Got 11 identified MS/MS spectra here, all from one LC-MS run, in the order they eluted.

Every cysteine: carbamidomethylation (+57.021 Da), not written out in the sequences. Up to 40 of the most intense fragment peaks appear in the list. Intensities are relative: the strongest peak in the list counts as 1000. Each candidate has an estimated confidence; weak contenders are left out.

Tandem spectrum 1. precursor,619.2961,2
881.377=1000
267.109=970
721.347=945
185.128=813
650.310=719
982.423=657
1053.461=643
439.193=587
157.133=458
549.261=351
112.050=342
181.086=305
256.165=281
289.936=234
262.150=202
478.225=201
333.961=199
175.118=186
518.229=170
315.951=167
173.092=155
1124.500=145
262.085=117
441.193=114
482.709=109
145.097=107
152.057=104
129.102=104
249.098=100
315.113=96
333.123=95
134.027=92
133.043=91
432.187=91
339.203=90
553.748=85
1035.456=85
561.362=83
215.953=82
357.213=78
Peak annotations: 175.118 = y1; 262.150 = y2; 478.225 = y4; 549.261 = y5; 650.310 = y6; 721.347 = y7; 881.377 = y8; 441.193 = y8^2; 982.423 = y9; 1053.461 = y10; 1124.500 = y11; 185.128 = b2; 256.165 = b3; 357.213 = b4; 432.187 = y8-18^2; 482.709 = y9-18^2; 1035.456 = y10-18; 518.229 = y10-18^2; 553.748 = y11-18^2; 339.203 = b4-18; 157.133 = a2; 145.097 = int. AT-28; 173.092 = int. AT; 262.085 = int. TC; 315.113 = int. ATC-18; 333.123 = int. ATC; 133.043 = imm C(cam)
What it could be:
* LAATCATASESR: near certain

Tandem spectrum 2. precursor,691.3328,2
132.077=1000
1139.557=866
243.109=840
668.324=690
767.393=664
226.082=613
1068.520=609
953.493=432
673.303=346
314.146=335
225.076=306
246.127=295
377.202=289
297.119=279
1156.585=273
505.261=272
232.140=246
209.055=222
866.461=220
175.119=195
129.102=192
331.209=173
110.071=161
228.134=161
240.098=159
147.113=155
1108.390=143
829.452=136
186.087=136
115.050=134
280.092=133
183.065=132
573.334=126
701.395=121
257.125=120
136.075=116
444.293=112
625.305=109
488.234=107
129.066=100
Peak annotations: 147.113 = y1; 377.202 = y3; 505.261 = y4; 668.324 = y5; 767.393 = y6; 866.461 = y7; 953.493 = y8; 1068.520 = y9; 1139.557 = y10; 243.109 = b2; 314.146 = b3; 129.102 = y1-18; 488.234 = y4-17; 625.305 = y11-18^2; 226.082 = b2-17; 297.119 = b3-17; 136.075 = imm Y
What it could be:
* NQADSVVYQTEK: near certain

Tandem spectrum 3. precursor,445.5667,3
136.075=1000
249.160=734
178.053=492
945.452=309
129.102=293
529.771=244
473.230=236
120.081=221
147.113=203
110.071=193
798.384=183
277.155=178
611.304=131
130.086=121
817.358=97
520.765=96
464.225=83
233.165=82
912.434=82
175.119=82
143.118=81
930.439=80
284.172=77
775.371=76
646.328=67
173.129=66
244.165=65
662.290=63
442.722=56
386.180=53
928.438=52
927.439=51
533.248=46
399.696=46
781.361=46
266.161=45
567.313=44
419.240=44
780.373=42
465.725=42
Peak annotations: 147.113 = y1; 284.172 = y2; 798.384 = y7; 399.696 = y7^2; 945.452 = y8; 473.230 = y8^2; 529.771 = y9^2; 611.304 = y10^2; 277.155 = b2; 129.102 = y1-18; 130.086 = y1-17; 266.161 = y2-18; 780.373 = y7-18; 781.361 = y7-17; 927.439 = y8-18; 464.225 = y8-18^2; 520.765 = y9-18^2; 249.160 = a2; 386.180 = int. GGRD; 110.071 = imm H; 120.081 = imm F; 136.075 = imm Y; 928.438 = y8-18 13C
What it could be:
* LYIFGGRDEHK: near certain

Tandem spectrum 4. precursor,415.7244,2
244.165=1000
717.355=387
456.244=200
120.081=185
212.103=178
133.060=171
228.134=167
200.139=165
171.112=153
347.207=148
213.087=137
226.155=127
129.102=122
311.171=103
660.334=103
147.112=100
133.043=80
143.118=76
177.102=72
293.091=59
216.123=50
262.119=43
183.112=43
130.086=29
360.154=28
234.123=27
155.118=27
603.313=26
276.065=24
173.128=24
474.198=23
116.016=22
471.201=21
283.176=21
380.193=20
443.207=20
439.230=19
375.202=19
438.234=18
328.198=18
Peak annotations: 147.112 = y1; 244.165 = y2; 456.244 = y4; 603.313 = y5; 660.334 = y6; 717.355 = y7; 171.112 = b2; 228.134 = b3; 375.202 = b4; 129.102 = y1-18; 130.086 = y1-17; 226.155 = y2-18; 438.234 = y4-18; 143.118 = a2; 200.139 = a3; 347.207 = a4; 213.087 = int. PD; 262.119 = int. GGF; 360.154 = int. FPD; 120.081 = imm F
What it could be:
* LGGFPDPK: near certain

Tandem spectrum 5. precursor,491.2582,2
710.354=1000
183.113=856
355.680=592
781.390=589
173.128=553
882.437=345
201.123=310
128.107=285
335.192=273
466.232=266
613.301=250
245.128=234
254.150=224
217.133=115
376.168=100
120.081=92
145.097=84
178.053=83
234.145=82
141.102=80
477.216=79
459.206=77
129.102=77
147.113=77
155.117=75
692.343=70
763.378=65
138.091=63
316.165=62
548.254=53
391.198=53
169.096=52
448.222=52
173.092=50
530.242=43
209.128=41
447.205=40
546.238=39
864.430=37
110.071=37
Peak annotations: 147.113 = y1; 234.145 = y2; 335.192 = y3; 466.232 = y4; 613.301 = y5; 710.354 = y6; 355.680 = y6^2; 781.390 = y7; 391.198 = y7^2; 882.437 = y8; 201.123 = b2; 129.102 = y1-18; 448.222 = y4-18; 692.343 = y6-18; 763.378 = y7-18; 864.430 = y8-18; 183.113 = b2-18; 254.150 = b3-18; 173.128 = a2; 141.102 = int. AP-28; 145.097 = int. TA-28; 169.096 = int. AP; 173.092 = int. TA; 217.133 = int. PF-28; 245.128 = int. PF; 316.165 = int. APF; 376.168 = int. PFM; 447.205 = int. APFM; 477.216 = int. PFMT; 120.081 = imm F
What it could be:
* VTAPFMTSK: near certain

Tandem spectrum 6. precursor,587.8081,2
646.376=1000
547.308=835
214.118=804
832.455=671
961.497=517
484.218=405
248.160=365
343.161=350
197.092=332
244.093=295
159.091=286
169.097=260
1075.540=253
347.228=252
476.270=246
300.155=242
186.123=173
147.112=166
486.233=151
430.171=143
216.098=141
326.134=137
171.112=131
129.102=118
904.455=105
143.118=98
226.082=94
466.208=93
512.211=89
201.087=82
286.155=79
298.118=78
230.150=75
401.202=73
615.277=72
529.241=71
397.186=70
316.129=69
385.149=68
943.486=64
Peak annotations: 147.112 = y1; 248.160 = y2; 347.228 = y3; 476.270 = y4; 547.308 = y5; 646.376 = y6; 832.455 = y7; 961.497 = y8; 1075.540 = y9; 214.118 = b2; 343.161 = b3; 529.241 = b4; 129.102 = y1-18; 230.150 = y2-18; 943.486 = y8-18; 197.092 = b2-17; 326.134 = b3-17; 512.211 = b4-17; 186.123 = a2; 143.118 = int. VA-28; 171.112 = int. VA; 201.087 = int. AE; 216.098 = int. NE-28; 226.082 = int. NE-18; 244.093 = int. NE; 286.155 = int. WV; 298.118 = int. EW-18; 300.155 = int. VAE; 316.129 = int. EW; 401.202 = int. AEVT; 430.171 = int. NEW; 486.233 = int. EWVA; 159.091 = imm W
What it could be:
* VNEWVAEVTK: near certain

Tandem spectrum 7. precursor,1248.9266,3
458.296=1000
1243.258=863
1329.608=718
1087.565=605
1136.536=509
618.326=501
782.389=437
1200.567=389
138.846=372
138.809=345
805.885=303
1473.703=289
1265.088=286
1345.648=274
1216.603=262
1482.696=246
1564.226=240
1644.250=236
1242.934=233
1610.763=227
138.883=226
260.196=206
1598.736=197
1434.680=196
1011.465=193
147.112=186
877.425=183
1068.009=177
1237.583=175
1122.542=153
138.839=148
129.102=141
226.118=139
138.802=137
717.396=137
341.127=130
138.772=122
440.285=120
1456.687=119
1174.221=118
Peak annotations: 147.112 = y1; 260.196 = y2; 458.296 = y4; 618.326 = y5; 717.396 = y6; 877.425 = y7; 1087.565 = y9; 1216.603 = y10; 1345.648 = y11; 1473.703 = y12; 1610.763 = y13; 805.885 = y13^2; 782.389 = b7; 1011.465 = b17^2; 1068.009 = b18^2; 1136.536 = b19^2; 1200.567 = b20^2; 1265.088 = b21^2; 1329.608 = b22^2; 1434.680 = b24^2; 1564.226 = b26^2; 1644.250 = b27^2; 129.102 = y1-18; 440.285 = y4-18; 1456.687 = y12-17; 1243.258 = precursor-17^3; 226.118 = int. PQ
What it could be:
* SQGPQQRPPLLQQCCNELHQEEPLCVCPTLK: very likely

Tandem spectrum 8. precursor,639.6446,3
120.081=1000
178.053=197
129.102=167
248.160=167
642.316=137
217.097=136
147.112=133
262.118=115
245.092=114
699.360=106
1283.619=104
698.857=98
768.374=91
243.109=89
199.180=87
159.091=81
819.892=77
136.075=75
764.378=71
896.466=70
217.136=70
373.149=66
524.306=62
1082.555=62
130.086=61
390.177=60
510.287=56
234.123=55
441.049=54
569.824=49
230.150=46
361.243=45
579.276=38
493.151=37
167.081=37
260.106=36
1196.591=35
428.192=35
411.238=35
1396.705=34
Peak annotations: 147.112 = y1; 248.160 = y2; 361.243 = y3; 524.306 = y4; 768.374 = y6; 896.466 = y7; 1082.555 = y8; 1196.591 = y9; 1283.619 = y10; 642.316 = y10^2; 1396.705 = y11; 698.857 = y11^2; 764.378 = y12^2; 262.118 = b2; 390.177 = b3; 129.102 = y1-18; 130.086 = y1-17; 230.150 = y2-18; 819.892 = y13-17^2; 245.092 = b2-17; 373.149 = b3-17; 234.123 = a2; 243.109 = int. NQ; 260.106 = int. QM; 120.081 = imm F; 136.075 = imm Y; 159.091 = imm W; 699.360 = y11^2 13C
What it could be:
* FNQMISNWKEDYITK: near certain

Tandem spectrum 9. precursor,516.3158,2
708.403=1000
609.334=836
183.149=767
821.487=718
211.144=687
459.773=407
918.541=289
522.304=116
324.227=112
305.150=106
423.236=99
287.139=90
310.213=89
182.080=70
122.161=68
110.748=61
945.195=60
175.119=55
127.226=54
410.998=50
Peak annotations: 175.119 = y1; 423.236 = y3; 522.304 = y4; 609.334 = y5; 708.403 = y6; 821.487 = y7; 918.541 = y8; 459.773 = y8^2; 211.144 = b2; 324.227 = b3; 183.149 = a2; 310.213 = int. PLV
What it could be:
* LPLVSVFTR: near certain

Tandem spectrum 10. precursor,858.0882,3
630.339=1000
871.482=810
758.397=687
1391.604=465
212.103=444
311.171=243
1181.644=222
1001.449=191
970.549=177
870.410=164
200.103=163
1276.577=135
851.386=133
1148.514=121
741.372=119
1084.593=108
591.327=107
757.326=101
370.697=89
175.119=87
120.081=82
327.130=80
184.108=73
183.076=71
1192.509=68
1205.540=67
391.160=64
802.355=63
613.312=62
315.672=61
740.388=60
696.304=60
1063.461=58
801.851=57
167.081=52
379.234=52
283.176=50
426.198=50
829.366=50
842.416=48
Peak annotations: 175.119 = y1; 630.339 = y5; 315.672 = y5^2; 758.397 = y6; 871.482 = y7; 970.549 = y8; 1084.593 = y9; 1181.644 = y10; 591.327 = y10^2; 200.103 = b2; 757.326 = b7; 870.410 = b8; 1001.449 = b9; 1148.514 = b10; 1205.540 = b11; 1276.577 = b12; 1391.604 = b13; 696.304 = b13^2; 801.851 = b15^2; 851.386 = b16^2; 613.312 = y5-17; 741.372 = y6-17; 183.076 = b2-17; 842.416 = a8; 184.108 = int. PN-28; 212.103 = int. PN; 311.171 = int. PNV; 327.130 = int. DPN; 391.160 = int. FGAD; 426.198 = int. DPNV; 120.081 = imm F; 802.355 = b15^2 13C
What it could be:
* AQESFGHLMFGADPNVIQPMNIR: near certain

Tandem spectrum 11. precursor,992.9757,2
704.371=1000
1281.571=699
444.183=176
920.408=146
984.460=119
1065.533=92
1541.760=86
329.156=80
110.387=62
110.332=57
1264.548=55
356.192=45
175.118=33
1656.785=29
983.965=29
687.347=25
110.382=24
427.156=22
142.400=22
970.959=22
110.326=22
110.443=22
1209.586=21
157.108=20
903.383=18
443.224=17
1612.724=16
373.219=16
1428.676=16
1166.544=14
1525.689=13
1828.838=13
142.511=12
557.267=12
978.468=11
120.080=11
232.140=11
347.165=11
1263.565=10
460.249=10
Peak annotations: 175.118 = y1; 373.219 = y3; 460.249 = y4; 704.371 = y6; 1065.533 = y9; 1428.676 = y12; 1541.760 = y13; 1656.785 = y14; 1828.838 = y16; 329.156 = b3; 444.183 = b4; 557.267 = b5; 920.408 = b8; 1166.544 = b10; 1281.571 = b11; 1525.689 = b13; 1612.724 = b14; 157.108 = y1-18; 356.192 = y3-17; 443.224 = y4-17; 687.347 = y6-17; 427.156 = b4-17; 903.383 = b8-17; 1263.565 = b11-18; 1264.548 = b11-17; 983.965 = precursor-18^2; 984.460 = precursor-17^2; 120.080 = imm F
What it could be:
* RGDDIFTDVFDPFSPTR: near certain

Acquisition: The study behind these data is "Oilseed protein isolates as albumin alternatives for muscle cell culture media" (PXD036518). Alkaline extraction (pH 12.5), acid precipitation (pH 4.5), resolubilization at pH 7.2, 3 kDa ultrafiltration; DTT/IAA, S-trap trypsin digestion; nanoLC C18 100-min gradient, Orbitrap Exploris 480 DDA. Experimental condition: organism: Brassica napus; material: rapeseed protein isolate; extract: alkaline extraction, acid precipitation, soluble at pH 7.2, ultrafiltration 3 kDa. The proteins underwent trypsin digestion. Fragmentation by HCD; spectra measured on Orbitrap Exploris 480.